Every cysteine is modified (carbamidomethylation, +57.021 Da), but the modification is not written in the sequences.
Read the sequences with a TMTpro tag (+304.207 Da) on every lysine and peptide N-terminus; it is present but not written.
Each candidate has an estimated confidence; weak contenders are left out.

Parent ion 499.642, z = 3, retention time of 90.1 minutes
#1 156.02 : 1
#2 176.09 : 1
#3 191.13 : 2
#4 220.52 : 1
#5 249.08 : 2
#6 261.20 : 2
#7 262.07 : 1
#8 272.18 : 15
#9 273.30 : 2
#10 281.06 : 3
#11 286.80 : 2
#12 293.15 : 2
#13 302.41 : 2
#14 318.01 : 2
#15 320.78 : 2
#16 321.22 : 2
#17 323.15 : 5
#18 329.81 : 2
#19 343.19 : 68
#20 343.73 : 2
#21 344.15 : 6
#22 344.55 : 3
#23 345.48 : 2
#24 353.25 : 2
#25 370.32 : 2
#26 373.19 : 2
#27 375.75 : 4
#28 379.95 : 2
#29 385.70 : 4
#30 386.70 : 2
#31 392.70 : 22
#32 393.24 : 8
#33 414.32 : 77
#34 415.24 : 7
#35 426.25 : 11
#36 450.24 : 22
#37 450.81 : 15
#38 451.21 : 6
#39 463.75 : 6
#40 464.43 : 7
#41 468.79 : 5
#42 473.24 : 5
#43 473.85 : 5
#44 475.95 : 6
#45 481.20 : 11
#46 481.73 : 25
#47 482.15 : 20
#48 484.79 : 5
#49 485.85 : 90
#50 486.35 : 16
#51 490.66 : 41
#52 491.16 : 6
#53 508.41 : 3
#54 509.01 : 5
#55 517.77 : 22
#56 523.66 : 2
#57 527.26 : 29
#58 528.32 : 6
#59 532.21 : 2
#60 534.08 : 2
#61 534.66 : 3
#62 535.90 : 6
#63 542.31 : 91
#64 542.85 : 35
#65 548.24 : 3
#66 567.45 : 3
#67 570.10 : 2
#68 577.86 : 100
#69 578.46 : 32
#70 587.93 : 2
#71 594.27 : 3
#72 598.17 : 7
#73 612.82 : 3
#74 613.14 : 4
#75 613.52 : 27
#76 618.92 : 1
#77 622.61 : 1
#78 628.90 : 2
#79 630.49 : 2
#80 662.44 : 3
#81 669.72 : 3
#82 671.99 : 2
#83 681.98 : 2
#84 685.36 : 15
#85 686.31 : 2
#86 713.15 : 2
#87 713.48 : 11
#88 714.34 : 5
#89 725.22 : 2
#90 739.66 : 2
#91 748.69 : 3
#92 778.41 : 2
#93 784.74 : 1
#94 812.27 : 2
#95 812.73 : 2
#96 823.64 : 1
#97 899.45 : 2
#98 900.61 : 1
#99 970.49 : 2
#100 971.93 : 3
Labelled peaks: 272.18 y2, 343.19 y3, 392.70 b5^2, 414.32 y4, 415.24 y4+i, 450.24 b6^2, 485.85 b7^2, 527.26 y5, 528.32 y5+i, 542.31 b8^2, 577.86 b9^2, 613.52 b10^2, 685.36 b4, 686.31 b4+i, 713.48 y7, 714.34 y7+i, 899.45 b6, 900.61 b6+i, 970.49 b7
Possible sequences:
- GLPLVDAIAAPR: 99%
Mods: only the fixed ones
Theoretical neutral mass: 1495.9047 Da
Explained intensity: 58%
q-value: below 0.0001
Observed mass: 1495.904 Da

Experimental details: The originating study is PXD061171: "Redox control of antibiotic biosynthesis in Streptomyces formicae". Biological source: Streptomyces formicae. The sample: material: whole-cell biomass; medium: SFM agar; time: 5 days growth. Cleaved with trypsin. The fragmentation method was CID, and the measurements were made on Orbitrap Eclipse. MS2 resolution: low (0.5 m/z tolerance).